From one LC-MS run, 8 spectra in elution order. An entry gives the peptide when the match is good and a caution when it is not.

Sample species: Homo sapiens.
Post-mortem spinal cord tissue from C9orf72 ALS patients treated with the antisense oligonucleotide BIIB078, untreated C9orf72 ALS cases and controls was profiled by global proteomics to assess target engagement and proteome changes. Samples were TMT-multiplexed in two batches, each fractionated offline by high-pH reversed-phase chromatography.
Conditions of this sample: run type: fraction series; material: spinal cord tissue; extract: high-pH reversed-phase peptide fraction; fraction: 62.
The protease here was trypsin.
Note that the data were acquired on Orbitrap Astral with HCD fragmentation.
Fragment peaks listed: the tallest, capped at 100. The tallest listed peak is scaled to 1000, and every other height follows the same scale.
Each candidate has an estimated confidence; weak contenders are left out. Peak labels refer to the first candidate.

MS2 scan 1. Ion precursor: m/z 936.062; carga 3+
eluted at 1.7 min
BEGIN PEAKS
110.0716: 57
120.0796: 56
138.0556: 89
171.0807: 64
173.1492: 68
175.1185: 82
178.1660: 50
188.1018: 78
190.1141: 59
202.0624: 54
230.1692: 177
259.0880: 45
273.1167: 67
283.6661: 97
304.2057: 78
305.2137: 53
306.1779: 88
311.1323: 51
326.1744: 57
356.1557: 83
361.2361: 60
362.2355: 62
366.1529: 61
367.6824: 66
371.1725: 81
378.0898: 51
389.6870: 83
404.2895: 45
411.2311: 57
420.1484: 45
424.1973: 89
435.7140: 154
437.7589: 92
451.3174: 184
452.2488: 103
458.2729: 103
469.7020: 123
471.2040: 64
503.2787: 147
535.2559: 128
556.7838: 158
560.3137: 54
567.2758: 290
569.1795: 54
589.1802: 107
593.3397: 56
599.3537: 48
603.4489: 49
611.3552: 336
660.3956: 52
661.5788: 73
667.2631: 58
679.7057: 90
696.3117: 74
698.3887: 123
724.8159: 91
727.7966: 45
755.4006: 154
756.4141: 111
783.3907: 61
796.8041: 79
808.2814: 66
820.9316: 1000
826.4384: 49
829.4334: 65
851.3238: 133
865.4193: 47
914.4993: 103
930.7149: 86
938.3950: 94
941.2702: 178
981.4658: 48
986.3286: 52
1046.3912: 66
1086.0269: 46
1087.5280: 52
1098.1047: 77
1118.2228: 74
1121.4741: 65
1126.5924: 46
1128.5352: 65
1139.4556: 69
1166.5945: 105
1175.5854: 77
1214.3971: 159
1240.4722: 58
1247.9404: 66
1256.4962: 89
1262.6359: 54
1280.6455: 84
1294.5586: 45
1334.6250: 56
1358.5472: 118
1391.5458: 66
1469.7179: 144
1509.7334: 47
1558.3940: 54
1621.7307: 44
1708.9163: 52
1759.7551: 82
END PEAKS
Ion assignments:
611.3552 y2
567.2758 b2
451.3174 y1
755.4006 y4
503.2787 b2-CH4SO
535.2559 y7-H2O++
698.3887 y3
452.2488 b1
938.3950 b5
724.8159 y11++
1256.4962 b8
306.1779 y2++
696.3117 y10++
593.3397 y2-H2O
305.2137 whole tag
1087.5280 y7
826.4384 y5
Ranked matches:
1. [TMTpro]-M[Oxidation]DPNC[Carbamidomethyl]SC[Carbamidomethyl]ATGGSC[Carbamidomethyl]TC[Carbamidomethyl]AGSC[Carbamidomethyl]K[TMTpro] as its M+1 isotope | 98%

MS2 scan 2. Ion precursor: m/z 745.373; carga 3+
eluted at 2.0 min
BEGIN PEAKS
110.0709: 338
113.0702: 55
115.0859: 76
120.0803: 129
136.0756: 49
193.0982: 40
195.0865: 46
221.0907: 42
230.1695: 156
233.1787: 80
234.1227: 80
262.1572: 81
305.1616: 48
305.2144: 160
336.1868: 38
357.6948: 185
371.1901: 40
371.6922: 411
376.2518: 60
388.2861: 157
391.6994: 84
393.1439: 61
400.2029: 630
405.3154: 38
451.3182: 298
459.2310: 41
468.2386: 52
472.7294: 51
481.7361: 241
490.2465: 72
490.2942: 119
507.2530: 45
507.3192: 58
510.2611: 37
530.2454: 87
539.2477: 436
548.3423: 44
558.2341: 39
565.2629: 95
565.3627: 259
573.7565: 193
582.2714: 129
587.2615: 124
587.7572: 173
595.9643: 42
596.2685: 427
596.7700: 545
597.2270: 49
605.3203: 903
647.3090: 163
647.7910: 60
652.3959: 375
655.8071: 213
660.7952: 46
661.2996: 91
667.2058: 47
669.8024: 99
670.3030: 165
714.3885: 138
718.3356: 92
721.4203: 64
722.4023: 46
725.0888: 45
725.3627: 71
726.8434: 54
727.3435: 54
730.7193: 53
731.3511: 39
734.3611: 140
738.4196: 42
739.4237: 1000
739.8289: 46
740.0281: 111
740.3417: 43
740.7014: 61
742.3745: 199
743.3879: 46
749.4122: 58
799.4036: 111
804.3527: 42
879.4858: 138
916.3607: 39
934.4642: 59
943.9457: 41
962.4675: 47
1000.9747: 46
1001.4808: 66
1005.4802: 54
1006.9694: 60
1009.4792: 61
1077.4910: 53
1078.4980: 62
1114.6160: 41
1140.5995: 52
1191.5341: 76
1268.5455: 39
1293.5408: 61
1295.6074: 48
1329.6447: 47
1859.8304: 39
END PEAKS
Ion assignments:
739.4237 y4
605.3203 b3
400.2029 b5++
596.7700 b8++
539.2477 b7++
371.6922 b4++
652.3959 y3
110.0709 Imm-H
451.3182 y1
565.3627 y2
481.7361 b6++
742.3745 b4
587.7572 b8-H2O++
670.3030 b9++
305.2144 whole tag
714.3885 a4
120.0803 Imm-F
490.2942 b2
799.4036 b5
661.2996 b9-H2O++
530.2454 b7-H2O++
725.3627 b4-NH3
721.4203 y4-H2O
1078.4980 b7 isotope
376.2518 b1
934.4642 a6
1077.4910 b7
1140.5995 y7-NH3
472.7294 b6-H2O++
136.0756 Imm-Y
962.4675 b6
195.0865 internal-HG
739.8289 b10-NH3++
722.4023 y4-NH3
548.3423 y2-NH3
221.0907 internal-GY
193.0982 internal-GY-CO
Ranked matches:
1. [TMTpro]-ANDHGYDN[Deamidated]FRSSNK[TMTpro] | 70%
2. [TMTpro]-ANDHGYDNFRSSNK[TMTpro] as its M+1 isotope | 15%

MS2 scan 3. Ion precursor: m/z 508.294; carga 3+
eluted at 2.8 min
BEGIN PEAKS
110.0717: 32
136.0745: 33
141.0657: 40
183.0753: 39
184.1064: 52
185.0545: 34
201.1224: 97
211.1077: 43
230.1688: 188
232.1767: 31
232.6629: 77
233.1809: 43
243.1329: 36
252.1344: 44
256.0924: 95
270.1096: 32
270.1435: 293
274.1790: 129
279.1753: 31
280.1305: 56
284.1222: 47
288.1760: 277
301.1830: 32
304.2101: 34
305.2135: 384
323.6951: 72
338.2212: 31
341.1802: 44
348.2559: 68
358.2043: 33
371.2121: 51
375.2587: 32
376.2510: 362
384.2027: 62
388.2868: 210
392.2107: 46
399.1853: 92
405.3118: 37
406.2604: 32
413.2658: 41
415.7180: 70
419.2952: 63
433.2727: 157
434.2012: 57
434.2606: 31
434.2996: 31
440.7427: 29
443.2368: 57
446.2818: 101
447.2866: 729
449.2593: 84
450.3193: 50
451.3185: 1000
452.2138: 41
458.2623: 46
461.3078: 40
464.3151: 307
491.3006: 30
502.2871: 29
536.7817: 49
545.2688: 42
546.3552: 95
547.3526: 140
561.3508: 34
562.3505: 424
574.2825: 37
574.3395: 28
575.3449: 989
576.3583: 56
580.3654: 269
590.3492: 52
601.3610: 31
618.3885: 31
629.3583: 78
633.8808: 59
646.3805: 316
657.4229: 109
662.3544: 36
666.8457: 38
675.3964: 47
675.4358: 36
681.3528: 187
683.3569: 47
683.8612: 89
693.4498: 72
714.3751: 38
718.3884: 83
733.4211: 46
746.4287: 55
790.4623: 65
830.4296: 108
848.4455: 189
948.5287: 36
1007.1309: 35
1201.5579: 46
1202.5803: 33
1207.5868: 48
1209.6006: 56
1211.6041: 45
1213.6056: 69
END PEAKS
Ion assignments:
451.3185 y1
575.3449 b3
447.2866 b2
562.3505 y2
305.2135 whole tag
376.2510 b1
646.3805 b4
848.4455 b6
547.3526 a3
657.4229 y3-H2O
830.4296 b6-H2O
629.3583 b4-NH3
348.2559 a1
790.4623 y4
419.2952 a2
733.4211 b5
675.4358 y3
948.5287 y6
618.3885 a4
338.2212 y3++
502.2871 parent-H2O+++
Ranked matches:
1. [TMTpro]-AAQASDLE[Dehydrated]K[TMTpro] | 65%
2. [TMTpro]-AAQASD[Dehydrated]LEK[TMTpro] | 15%

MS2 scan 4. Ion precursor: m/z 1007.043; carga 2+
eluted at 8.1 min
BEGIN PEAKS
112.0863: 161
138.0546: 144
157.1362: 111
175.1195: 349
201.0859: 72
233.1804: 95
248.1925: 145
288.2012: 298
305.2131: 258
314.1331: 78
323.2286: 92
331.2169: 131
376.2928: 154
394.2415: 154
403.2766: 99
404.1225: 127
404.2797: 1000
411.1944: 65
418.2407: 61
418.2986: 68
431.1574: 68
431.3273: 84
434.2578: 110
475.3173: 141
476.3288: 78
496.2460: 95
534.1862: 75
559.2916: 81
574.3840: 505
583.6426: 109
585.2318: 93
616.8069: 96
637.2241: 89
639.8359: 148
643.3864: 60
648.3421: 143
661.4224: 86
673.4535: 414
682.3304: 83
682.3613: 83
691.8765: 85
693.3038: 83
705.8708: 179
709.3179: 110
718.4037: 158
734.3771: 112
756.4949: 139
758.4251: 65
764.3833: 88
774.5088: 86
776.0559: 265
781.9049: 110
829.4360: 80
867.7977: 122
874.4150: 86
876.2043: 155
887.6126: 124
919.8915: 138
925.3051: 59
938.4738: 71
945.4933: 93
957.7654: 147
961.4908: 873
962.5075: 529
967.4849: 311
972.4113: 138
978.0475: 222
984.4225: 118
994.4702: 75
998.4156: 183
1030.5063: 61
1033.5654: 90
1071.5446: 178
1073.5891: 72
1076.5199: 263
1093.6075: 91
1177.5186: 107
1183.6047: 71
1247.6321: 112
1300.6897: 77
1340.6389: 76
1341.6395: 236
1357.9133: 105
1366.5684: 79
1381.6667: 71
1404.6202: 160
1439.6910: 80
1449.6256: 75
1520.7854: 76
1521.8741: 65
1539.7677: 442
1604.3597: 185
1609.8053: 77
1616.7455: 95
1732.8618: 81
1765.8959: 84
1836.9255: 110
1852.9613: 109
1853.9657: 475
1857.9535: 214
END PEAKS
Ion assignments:
404.2797 b1
961.4908 y8
574.3840 b3
673.4535 b4
175.1195 y1
288.2012 y2
1076.5199 y9
305.2131 whole tag
112.0863 Imm-R-NH3
718.4037 y6
376.2928 a1
475.3173 b2
756.4949 b5-H2O
774.5088 b5
1439.6910 y12
829.4360 y7-H2O
1609.8053 y14
1340.6389 y11
Ranked matches:
1. [TMTpro]-VAVVTYN[Deamidated]NEVTTEIR | 98%

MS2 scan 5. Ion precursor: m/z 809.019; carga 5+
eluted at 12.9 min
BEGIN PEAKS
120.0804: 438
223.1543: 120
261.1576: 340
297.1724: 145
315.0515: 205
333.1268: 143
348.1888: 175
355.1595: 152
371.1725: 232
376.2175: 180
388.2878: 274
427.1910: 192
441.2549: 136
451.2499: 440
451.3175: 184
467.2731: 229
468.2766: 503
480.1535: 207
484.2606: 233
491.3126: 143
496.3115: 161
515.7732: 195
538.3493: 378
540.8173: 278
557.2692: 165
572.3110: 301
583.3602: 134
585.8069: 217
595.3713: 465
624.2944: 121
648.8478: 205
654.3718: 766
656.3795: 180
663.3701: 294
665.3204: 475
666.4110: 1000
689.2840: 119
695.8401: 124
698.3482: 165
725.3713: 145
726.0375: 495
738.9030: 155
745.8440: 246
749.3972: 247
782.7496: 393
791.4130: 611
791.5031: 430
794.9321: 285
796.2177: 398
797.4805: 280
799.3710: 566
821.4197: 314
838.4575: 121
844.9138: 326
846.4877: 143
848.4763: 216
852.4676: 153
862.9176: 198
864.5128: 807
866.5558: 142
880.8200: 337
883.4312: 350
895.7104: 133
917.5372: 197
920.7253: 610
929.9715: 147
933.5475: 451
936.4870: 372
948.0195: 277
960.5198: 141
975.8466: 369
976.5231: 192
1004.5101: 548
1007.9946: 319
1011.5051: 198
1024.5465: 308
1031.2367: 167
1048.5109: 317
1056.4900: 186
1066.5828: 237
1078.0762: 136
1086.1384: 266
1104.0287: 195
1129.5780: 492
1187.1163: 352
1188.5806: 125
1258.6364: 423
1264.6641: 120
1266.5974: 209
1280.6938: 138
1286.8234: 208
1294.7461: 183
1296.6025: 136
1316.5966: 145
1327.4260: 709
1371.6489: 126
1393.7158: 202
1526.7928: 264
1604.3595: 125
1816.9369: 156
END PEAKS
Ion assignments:
666.4110 y4
864.5128 b5
654.3718 b3
1129.5780 y24+++
595.3713 y3
120.0804 Imm-F
538.3493 y2
1024.5465 b6
451.3175 y1
846.4877 b5-H2O
491.3126 b2
960.5198 y6
Ranked matches:
1. [TMTpro]-VSYPLC[Carbamidomethyl]FIFSSPVGC[Carbamidomethyl]K[TMTpro]PEQQM[Oxidation]MYAGSK[TMTpro] as its M+1 isotope | 50%
2. [TMTpro]-VSYPLC[Carbamidomethyl]FIFSSPVGC[Carbamidomethyl]K[TMTpro]PEQQMM[Oxidation]YAGSK[TMTpro] as its M+1 isotope | 25%
3. [TMTpro]-VSYPLC[Carbamidomethyl]FIFSSPVGC[Carbamidomethyl]K[TMTpro]P[Oxidation]EQQMMYAGSK[TMTpro] as its M+1 isotope | 5%
4. [TMTpro]-VSYPLC[Carbamidomethyl]FIFSSP[Oxidation]VGC[Carbamidomethyl]K[TMTpro]PEQQMMYAGSK[TMTpro] as its M+1 isotope | 5%

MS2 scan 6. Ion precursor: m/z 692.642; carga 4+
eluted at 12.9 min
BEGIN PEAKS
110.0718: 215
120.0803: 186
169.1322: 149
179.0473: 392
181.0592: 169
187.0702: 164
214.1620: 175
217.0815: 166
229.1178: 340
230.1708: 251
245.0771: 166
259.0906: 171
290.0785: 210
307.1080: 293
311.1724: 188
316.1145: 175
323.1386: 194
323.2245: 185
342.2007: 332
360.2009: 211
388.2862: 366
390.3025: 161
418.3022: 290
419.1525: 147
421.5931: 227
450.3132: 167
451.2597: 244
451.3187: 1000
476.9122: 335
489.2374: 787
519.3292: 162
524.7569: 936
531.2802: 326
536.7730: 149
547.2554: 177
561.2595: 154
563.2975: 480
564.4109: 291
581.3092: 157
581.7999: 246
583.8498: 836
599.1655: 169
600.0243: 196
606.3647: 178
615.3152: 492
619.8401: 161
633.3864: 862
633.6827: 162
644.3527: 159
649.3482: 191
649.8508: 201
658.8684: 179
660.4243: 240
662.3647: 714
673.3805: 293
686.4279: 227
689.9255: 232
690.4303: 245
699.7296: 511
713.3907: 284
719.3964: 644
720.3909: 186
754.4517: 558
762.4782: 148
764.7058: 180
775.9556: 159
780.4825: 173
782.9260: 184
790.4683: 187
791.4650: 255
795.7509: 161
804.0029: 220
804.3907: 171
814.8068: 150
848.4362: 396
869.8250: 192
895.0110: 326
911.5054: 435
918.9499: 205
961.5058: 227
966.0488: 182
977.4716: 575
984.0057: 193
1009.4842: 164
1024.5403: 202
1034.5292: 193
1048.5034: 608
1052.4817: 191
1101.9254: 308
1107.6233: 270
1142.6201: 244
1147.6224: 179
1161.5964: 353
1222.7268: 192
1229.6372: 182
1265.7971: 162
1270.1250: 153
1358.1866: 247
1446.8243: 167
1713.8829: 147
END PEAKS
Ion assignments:
451.3187 y1
633.3864 y6++
583.8498 y5++
662.3647 b3
719.3964 b4
1048.5034 b7
977.4716 b6
754.4517 y8++
563.2975 b2
848.4362 b5
1161.5964 b8
342.2007 internal-IVE
690.4303 y7++ isotope
689.9255 y7++
316.1145 internal-GEE
519.3292 y4++
644.3527 b3-H2O
Ranked matches:
1. [TMTpro]-EEVGEEAIVELVEN[Ammonia-loss]GK[TMTpro]K[TMTpro] | 75%

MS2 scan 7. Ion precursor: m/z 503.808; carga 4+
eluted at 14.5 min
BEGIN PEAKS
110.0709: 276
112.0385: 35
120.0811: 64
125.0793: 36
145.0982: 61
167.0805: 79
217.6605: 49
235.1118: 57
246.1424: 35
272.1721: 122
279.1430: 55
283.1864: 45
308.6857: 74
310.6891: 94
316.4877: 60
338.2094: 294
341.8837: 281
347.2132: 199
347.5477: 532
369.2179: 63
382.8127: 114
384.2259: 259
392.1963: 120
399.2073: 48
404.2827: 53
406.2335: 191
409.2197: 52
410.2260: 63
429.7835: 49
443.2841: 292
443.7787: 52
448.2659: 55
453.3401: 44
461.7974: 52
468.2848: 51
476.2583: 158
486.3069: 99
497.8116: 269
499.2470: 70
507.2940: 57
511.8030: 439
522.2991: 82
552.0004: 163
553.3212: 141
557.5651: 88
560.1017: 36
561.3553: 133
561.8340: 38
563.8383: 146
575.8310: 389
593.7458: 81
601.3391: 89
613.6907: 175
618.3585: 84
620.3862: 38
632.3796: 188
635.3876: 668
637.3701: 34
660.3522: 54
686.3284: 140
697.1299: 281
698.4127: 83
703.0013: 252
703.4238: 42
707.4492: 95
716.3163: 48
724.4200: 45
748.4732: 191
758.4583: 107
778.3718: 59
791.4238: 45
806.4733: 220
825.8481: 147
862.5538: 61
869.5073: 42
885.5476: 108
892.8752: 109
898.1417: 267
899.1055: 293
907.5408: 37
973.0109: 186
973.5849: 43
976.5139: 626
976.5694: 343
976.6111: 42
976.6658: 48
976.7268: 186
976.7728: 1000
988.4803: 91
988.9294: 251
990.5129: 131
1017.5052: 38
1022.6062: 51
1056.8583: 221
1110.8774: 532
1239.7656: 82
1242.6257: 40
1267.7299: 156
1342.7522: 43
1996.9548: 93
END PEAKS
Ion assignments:
635.3876 y5
511.8030 b6++
575.8310 b7++
338.2094 b3++
443.2841 b5++
110.0709 Imm-H
384.2259 b7+++
748.4732 y6
632.3796 b8++
476.2583 internal-PLHQ
563.8383 y9++
392.1963 y3-NH3
885.5476 b5
486.3069 y8-H2O++
618.3585 y5-NH3
522.2991 y4
1239.7656 y10
120.0811 Imm-F
409.2197 y3
1022.6062 b6
453.3401 internal-LILL
620.3862 y10++
Ranked matches:
1. [TMTpro]-RVDPLHQLILLFSR as its M+1 isotope | 98%

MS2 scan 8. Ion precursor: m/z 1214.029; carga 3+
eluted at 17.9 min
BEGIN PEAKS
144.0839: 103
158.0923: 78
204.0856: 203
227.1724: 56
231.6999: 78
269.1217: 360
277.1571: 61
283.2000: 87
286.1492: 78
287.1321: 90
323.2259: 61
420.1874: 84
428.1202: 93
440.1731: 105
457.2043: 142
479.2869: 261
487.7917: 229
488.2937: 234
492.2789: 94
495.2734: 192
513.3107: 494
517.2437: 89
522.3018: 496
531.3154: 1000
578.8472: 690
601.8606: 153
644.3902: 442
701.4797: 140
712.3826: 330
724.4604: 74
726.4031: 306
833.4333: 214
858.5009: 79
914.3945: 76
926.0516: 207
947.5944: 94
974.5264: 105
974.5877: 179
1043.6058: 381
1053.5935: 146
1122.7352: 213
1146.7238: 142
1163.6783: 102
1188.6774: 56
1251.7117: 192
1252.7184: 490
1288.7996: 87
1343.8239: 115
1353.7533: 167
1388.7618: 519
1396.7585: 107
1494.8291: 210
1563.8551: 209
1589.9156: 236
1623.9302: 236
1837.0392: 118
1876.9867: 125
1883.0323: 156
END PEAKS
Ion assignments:
513.3107 y4
1252.7184 y11 isotope
1043.6058 b8-H2O
1623.9302 y15
1251.7117 y11
974.5877 b7
1053.5935 y9
701.4797 b4
286.1492 y2-NH3
158.0923 y1-NH3
Ranked matches:
1. [TMTpro]-VLALDSASILLMVQGTVIASTPTTQTPIPLQR as its M+1 isotope | 60%